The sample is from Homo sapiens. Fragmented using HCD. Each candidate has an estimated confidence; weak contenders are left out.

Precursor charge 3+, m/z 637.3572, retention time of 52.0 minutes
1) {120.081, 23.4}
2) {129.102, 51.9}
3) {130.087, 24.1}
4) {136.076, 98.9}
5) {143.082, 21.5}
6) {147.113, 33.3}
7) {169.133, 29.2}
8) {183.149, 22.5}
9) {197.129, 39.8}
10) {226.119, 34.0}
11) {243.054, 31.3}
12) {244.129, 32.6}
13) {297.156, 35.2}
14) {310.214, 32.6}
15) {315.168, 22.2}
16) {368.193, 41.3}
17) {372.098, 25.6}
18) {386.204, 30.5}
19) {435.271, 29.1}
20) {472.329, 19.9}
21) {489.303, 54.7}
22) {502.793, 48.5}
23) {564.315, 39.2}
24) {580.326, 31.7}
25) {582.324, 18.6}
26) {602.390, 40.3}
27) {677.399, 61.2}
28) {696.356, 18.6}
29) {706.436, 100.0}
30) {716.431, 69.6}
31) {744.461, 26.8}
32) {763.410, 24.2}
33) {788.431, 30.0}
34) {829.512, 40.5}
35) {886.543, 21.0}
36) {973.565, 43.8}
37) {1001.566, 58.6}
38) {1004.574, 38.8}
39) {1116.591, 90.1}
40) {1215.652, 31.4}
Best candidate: AATAAPVLVDGDLNLGSVVK
Chance of being right: 0.99
Not ruled out: n/a
Molecular formula: C84H144N22O28
Monoisotopic mass: 1909.0520 Da
Precursor error: -1.2 ppm
Protein match: Cartilage acidic protein 1 (CRTAC1, Q9NQ79)
Position in protein: 635-654
Stretches of unproven order: P6-V7, G11-D12, G16-V19
Matched peaks: 147.11 y1; 489.30 y5; 602.39 y6; 716.43 y7; 829.51 y8; 1001.57 y10; 1116.59 y11; 1215.65 y12; 143.08 b2; 244.13 b3; 315.17 b4; 386.20 b5; 582.32 b7; 129.10 y1-H2O; 130.09 y1-NH3; 226.12 b3-H2O; 297.16 b4-H2O; 368.19 b5-H2O; 564.32 b7-H2O; 677.40 b8-H2O; 169.13 int PV-CO; 197.13 int PV; 310.21 int PVL